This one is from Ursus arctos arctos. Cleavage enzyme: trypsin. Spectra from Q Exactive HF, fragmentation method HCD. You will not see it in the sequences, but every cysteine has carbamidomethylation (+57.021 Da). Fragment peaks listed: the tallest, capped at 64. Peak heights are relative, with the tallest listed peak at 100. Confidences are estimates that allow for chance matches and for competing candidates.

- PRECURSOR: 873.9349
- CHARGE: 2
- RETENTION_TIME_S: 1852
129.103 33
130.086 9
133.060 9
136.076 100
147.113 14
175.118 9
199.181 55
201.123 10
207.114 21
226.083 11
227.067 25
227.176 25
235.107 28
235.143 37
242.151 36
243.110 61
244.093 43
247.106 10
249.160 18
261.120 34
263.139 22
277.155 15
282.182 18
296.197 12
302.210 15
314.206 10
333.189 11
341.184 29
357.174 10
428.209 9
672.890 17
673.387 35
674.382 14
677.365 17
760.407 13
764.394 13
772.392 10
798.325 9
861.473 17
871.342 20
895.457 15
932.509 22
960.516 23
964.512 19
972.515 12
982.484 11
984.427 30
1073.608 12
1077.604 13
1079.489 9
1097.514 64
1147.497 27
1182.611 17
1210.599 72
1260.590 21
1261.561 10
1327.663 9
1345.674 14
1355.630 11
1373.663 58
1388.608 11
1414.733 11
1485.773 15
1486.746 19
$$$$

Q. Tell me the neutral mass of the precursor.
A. Evaluating 2 × (m/z − 1.00728) gives 1745.855 Da.

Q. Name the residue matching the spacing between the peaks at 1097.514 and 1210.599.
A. Difference 113.085, in line with leucine or isoleucine (L/I) (residue mass 113.084).

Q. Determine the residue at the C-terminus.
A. The residue is asparagine (N).

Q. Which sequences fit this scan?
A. LISVDTEHSDIYLQN, 99%

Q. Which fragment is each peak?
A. 133.060 = y1; 261.120 = y2; 227.176 = b2; 314.206 = b3; 895.457 = b8; 982.484 = b9; 1097.514 = b10; 1210.599 = b11; 1373.663 = b12; 1486.746 = b13; 243.110 = y2-H2O; 244.093 = y2-NH3; 357.174 = y3-NH3; 296.197 = b3-H2O; 199.181 = a2; 1182.611 = a11; 1345.674 = a12; 136.076 = Imm-Y